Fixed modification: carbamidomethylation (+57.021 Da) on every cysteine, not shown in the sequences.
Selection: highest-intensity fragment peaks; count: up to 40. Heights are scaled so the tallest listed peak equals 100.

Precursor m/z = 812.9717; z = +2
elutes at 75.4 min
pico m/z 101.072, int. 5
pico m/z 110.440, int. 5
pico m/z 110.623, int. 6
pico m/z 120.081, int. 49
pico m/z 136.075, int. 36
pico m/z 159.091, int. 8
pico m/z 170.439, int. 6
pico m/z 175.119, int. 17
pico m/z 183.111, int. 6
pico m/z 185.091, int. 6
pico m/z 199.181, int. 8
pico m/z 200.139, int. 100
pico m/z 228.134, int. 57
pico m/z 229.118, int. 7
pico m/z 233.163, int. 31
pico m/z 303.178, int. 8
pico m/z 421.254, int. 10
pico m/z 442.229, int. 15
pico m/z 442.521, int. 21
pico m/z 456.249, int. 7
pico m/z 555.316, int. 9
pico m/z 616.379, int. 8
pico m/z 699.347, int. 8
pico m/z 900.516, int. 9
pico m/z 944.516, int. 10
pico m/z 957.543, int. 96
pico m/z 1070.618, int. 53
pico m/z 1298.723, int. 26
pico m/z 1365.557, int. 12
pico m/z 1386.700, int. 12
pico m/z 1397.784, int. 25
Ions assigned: {"175.119": "y1", "616.379": "y6", "900.516": "y9", "957.543": "y10", "1070.618": "y11", "1298.723": "y13", "1397.784": "y14", "228.134": "b2", "442.229": "b4", "555.316": "b5", "200.139": "a2", "229.118": "int DL"}
Sequence: NIVDLIGANVVVSVGR (very strong, 99%)
Precursor mass error: -1.2 ppm | Intensity explained: 62% | Backbone bonds with an ion: 8 of 15 | Observed mass: 1623.929 Da

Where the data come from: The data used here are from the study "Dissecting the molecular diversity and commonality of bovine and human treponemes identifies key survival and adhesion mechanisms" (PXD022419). Sample details: material: cell pellet. Proteins were subjected to digestion with trypsin. Instrument used: Q Exactive.